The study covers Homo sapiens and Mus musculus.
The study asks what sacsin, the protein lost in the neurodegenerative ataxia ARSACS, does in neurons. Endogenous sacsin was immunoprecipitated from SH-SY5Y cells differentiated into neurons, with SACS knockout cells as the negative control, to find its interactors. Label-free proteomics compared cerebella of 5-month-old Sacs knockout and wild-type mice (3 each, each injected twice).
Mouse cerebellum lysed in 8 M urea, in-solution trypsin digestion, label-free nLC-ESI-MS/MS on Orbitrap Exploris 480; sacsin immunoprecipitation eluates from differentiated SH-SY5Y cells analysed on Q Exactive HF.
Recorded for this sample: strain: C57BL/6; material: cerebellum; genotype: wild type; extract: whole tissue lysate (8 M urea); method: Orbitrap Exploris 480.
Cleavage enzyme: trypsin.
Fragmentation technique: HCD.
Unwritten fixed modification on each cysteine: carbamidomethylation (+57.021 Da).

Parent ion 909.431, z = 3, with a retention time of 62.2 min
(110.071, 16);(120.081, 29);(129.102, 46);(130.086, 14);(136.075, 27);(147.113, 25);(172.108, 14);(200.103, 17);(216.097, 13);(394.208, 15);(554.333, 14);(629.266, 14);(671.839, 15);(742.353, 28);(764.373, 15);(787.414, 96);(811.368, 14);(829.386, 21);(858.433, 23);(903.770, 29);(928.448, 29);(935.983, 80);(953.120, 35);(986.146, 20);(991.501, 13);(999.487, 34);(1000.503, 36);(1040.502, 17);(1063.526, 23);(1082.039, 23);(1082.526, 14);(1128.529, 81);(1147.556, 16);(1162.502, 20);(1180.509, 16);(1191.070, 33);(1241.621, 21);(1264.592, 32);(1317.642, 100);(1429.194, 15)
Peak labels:
858.433: y8
1317.642: y13
935.983: y19(2+)
1000.503: y20(2+) +E
1082.039: y21(2+) +Y
999.487: y10-NH3
991.501: y20-H2O(2+)
903.770: precursor-NH3(3+)
216.097: int. GSA
120.081: immonium F
136.075: immonium Y
Peptide: [-17.0265]-QAFSM[+15.9949]YEPGSALKPFGGTPGDELATR
Assignment confidence: 60%
Alternatives: none close
Observed mass: 2725.271 Da